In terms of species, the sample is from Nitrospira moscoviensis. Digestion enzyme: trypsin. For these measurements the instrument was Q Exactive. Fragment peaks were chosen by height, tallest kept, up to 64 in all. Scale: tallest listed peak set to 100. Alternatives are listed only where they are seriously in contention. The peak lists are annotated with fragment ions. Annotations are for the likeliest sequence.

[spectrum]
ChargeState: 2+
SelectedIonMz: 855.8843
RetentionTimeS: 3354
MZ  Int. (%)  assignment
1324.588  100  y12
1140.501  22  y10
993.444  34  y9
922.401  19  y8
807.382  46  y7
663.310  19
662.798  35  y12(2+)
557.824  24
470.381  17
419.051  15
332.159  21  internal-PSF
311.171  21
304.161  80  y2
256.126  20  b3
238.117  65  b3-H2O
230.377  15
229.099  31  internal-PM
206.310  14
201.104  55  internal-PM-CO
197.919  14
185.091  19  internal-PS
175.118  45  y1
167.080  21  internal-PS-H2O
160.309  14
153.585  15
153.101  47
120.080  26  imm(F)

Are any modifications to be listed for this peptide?
No modification to report.

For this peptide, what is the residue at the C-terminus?
R, that is, arginine.

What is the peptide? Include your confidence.
GTPMPSFADSTTVDER, near certain, 99%

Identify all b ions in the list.
b3.